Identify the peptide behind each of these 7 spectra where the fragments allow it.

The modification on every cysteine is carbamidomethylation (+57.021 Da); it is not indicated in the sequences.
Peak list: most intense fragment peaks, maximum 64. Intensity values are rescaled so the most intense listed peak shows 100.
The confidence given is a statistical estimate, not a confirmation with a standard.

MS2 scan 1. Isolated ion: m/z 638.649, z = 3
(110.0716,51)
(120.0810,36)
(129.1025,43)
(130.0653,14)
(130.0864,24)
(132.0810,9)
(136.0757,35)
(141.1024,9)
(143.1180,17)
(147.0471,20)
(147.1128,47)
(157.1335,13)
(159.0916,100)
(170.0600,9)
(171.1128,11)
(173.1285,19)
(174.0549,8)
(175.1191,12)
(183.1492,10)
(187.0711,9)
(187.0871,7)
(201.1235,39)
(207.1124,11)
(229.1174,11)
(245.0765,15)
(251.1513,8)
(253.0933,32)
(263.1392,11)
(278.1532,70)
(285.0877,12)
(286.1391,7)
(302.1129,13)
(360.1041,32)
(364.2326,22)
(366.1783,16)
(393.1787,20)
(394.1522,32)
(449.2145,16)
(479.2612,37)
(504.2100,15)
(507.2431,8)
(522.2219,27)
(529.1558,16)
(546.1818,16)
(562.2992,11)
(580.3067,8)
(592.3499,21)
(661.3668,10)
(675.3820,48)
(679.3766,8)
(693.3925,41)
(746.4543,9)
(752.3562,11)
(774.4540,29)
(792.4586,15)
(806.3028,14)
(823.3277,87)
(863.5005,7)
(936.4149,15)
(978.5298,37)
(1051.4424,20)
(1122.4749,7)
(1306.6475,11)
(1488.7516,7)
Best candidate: LLHDLTVADLWDEDMK
Confidence: 0.99
Assignments: 110.0716 immonium H; 129.1025 y1-H2O+; 130.0864 y1-NH3+; 143.1180 int VA-CO; 147.1128 y1+; 159.0916 immonium W; 171.1128 int VA; 173.1285 int TV-CO; 187.0711 int AD; 201.1235 int TV; 229.1174 int DL; 245.0765 int DE; 251.1513 int LH; 253.0933 int HD; 278.1532 y2+; 286.1391 int VAD; 302.1129 int WD; 360.1041 int DED; 364.2326 b3+; 366.1783 int LHD; 393.1787 y3+; 479.2612 b4+; 504.2100 y4-H2O+; 522.2219 y4+; 546.1818 int WDED; 592.3499 b5+; 675.3820 b6-H2O+; 693.3925 b6+; 774.4540 b7-H2O+; 792.4586 b7+; 806.3028 y6-NH3+; 823.3277 y6+; 863.5005 b8+; 936.4149 y7+; 978.5298 b9+; 1051.4424 y8+; 1122.4749 y9+

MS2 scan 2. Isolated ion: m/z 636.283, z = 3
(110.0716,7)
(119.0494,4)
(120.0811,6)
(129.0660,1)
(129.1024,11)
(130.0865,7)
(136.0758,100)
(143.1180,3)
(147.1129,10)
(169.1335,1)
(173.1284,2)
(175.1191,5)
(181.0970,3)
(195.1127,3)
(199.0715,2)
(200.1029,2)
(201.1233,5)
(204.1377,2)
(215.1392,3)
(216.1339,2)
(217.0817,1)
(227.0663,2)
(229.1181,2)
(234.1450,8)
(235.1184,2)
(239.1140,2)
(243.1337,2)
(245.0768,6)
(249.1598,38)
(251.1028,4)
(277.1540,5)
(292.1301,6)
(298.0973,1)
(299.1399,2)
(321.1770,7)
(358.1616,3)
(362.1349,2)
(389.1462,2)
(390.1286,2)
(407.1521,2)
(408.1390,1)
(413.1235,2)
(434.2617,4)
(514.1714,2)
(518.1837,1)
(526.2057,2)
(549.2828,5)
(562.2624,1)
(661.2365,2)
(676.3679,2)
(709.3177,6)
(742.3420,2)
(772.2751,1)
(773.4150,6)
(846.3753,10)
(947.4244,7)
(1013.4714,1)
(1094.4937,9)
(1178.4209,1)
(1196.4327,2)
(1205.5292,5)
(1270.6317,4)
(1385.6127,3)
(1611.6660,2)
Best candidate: YIEDYQFTHCDLSSK at M+1
Confidence: 0.99
Assignments: 110.0716 immonium H; 120.0811 immonium F; 129.1024 y1-H2O+; 130.0865 y1-NH3+; 136.0758 immonium Y; 147.1129 y1+; 173.1284 int LS-CO; 201.1233 int LS; 215.1392 int IE-CO; 216.1339 y2-H2O+; 217.0817 int ED-CO; 227.0663 int ED-H2O; 229.1181 int DL; 234.1450 y2+; 239.1140 int TH; 243.1337 int IE; 245.0768 int ED; 249.1598 a2+; 277.1540 b2+; 292.1301 int YQ; 298.0973 int HC; 321.1770 y3+; 358.1616 int IED; 389.1462 int CDL; 390.1286 int EDY-H2O; 408.1390 int EDY; 413.1235 int HCD; 434.2617 y4+; 514.1714 int THCD; 526.2057 int HCDL; 549.2828 y5+; 709.3177 y6+; 846.3753 y7+; 947.4244 y8+; 1094.4937 y9+; 1205.5292 y10-NH3+; 1385.6127 y11+; 1611.6660 y13-H2O+

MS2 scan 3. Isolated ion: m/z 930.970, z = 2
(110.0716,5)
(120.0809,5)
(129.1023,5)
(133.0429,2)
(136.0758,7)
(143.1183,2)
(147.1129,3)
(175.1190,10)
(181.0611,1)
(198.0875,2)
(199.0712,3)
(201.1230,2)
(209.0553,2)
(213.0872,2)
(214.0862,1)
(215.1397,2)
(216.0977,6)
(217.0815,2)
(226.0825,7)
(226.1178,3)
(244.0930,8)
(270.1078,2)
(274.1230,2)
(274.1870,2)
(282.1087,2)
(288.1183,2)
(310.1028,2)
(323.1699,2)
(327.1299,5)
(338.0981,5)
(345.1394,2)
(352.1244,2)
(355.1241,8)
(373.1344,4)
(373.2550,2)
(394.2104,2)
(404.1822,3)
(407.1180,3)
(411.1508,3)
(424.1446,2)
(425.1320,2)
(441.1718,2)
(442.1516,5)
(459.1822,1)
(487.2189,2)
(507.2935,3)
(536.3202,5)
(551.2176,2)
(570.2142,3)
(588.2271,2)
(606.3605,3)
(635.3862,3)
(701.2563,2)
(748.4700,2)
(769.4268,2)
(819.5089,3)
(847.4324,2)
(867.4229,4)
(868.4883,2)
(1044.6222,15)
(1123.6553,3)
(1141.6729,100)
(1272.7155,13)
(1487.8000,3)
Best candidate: ENESQMPPQALVYVVR at M+1
Confidence: 0.99
Assignments: 136.0758 immonium Y; 175.1190 y1+; 199.0712 int ES-H2O; 216.0977 a2+; 217.0815 int ES; 226.0825 b2-H2O+; 226.1178 int PQ; 244.0930 b2+; 274.1870 y2+; 323.1699 int PPQ; 345.1394 a3+; 355.1241 b3-H2O+; 373.1344 b3+; 373.2550 y3+; 394.2104 int PPQA; 442.1516 b4-H2O+; 459.1822 int NESQ; 507.2935 int PPQAL; 536.3202 y4+; 570.2142 b5-H2O+; 588.2271 b5+; 606.3605 int PPQALV; 635.3862 y5+; 701.2563 b6-H2O+; 748.4700 y6+; 819.5089 y7+; 1044.6222 y9+; 1141.6729 y10+; 1272.7155 y11+; 1487.8000 y13+

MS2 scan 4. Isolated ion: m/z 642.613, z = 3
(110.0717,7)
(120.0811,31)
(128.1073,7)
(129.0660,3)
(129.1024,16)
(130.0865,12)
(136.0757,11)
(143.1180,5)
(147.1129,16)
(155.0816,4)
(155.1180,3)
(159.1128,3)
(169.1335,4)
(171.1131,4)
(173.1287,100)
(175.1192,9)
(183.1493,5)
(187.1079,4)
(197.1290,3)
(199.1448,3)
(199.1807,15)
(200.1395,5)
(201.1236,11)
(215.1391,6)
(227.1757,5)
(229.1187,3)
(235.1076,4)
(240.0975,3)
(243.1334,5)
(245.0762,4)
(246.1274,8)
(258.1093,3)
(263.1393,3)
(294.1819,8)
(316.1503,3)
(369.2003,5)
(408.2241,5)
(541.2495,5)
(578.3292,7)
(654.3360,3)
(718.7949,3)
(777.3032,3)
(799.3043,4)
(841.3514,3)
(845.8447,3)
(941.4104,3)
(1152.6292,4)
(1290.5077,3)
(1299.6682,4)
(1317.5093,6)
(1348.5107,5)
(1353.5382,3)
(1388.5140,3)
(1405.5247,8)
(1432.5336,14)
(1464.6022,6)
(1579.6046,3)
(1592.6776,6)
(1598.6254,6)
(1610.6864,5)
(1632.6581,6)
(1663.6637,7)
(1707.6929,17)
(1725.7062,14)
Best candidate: SIDETTQAMAFDGINFK and a calcium ion in place of two protons (+37.947 Da), position not fixed by the fragments
Confidence: 0.40
Runners-up: other [0.60]
Assignments: 120.0811 immonium F; 129.1024 y1-H2O+; 130.0865 y1-NH3+; 143.1180 int GI-CO; 147.1129 y1+; 171.1131 int GI; 173.1287 a2+; 201.1236 b2+; 229.1187 int ID; 245.0762 int DE; 294.1819 y2+; 316.1503 b3+; 408.2241 y3+; 578.3292 y5+; 1348.5107 b12+; 1405.5247 b13+; 1464.6022 y13-NH3+; 1592.6776 y14-H2O+; 1610.6864 y14+; 1632.6581 b15+; 1707.6929 y15-H2O+; 1725.7062 y15+

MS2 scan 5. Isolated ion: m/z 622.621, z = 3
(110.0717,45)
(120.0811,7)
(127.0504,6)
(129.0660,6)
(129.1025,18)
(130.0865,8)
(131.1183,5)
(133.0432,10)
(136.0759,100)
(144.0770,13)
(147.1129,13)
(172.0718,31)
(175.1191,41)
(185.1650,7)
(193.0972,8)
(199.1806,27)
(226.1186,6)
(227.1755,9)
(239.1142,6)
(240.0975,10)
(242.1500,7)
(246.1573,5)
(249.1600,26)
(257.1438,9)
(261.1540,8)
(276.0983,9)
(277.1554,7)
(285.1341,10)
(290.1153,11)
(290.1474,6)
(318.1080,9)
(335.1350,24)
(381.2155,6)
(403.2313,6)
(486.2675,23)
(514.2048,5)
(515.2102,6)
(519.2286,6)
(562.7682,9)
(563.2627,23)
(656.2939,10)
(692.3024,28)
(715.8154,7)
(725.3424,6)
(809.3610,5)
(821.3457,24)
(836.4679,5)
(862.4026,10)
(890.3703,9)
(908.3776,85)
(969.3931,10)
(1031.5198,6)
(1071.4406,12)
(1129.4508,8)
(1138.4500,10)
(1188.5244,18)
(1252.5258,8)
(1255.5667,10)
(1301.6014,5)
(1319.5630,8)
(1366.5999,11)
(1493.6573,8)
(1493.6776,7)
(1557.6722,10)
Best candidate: unknown

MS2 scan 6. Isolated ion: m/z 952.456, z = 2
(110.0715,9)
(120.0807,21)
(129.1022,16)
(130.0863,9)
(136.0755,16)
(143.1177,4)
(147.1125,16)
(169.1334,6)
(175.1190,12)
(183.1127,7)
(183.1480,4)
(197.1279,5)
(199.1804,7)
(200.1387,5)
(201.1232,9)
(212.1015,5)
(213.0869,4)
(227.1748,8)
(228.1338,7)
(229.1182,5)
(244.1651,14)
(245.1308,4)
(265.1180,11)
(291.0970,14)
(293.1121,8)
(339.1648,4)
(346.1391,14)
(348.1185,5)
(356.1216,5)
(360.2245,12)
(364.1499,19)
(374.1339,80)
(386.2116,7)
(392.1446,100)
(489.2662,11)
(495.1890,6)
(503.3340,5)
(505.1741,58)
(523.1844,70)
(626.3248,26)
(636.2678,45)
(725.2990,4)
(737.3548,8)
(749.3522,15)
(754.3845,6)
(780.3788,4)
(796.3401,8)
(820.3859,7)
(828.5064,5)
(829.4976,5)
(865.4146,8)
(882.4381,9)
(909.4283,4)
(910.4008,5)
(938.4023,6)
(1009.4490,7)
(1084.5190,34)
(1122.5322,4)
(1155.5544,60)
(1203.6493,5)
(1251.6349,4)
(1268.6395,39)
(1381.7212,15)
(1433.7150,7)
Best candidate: [Formyl]-FDTMLLAMAQQHEGGVK
Confidence: 0.90
Assignments: 110.0715 immonium H; 120.0807 immonium F; 129.1022 y1-H2O+; 130.0863 y1-NH3+; 147.1125 y1+; 199.1804 int LL-CO; 227.1748 int LL; 245.1308 int ML; 291.0970 b2+; 360.2245 y4+; 364.1499 a3+; 374.1339 b3-H2O+; 392.1446 b3+; 489.2662 y5+; 495.1890 a4+; 505.1741 b4-H2O+; 523.1844 b4+; 626.3248 y6+; 636.2678 b5+; 737.3548 y7-NH3+; 749.3522 b6+; 754.3845 y7+; 820.3859 b7+; 865.4146 y8-NH3+; 882.4381 y8+; 1084.5190 y10+; 1155.5544 y11+; 1268.6395 y12+; 1381.7212 y13+

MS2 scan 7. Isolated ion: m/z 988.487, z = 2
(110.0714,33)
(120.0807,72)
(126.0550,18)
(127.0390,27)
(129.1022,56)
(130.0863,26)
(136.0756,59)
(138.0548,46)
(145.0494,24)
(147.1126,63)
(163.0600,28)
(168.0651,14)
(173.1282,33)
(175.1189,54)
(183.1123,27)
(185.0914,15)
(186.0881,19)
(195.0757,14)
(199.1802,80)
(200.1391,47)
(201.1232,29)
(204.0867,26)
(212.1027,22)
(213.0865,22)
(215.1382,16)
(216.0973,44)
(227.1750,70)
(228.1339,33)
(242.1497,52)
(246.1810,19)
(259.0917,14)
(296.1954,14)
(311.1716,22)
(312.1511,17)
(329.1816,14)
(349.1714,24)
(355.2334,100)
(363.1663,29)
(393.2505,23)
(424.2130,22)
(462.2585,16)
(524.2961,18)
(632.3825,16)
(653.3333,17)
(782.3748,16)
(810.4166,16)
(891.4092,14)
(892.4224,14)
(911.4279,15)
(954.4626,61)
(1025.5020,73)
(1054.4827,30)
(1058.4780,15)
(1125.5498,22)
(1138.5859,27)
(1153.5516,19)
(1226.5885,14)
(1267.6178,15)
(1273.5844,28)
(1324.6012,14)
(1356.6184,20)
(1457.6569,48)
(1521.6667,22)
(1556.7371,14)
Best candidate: ILQVTM[Oxidation]SQFEEEMFVK at M+1
Confidence: 0.99
Assignments: 120.0807 immonium F; 129.1022 y1-H2O+; 130.0863 y1-NH3+; 147.1126 y1+; 199.1802 a2+; 227.1750 b2+; 246.1810 y2+; 311.1716 int QVT-H2O; 329.1816 int QVT; 355.2334 b3+; 363.1663 int SQF; 393.2505 y3+; 524.2961 y4+; 653.3333 y5+; 782.3748 y6+; 911.4279 y7+; 1058.4780 y8+; 1273.5844 y10+; 1356.6184 y11-CH4SO+; 1457.6569 y12-CH4SO+; 1521.6667 y12+; 1556.7371 y13-CH4SO+

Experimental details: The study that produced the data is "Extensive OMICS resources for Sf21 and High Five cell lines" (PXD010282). The study covers Spodoptera frugiperda and Trichoplusia ni. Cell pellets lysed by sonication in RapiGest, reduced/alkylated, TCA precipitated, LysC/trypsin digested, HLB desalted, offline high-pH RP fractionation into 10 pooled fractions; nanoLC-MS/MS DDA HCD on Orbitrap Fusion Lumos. The digesting enzyme was trypsin. Multiply charged fragments may be listed at their singly charged m/z, since the data were charge-deconvoluted.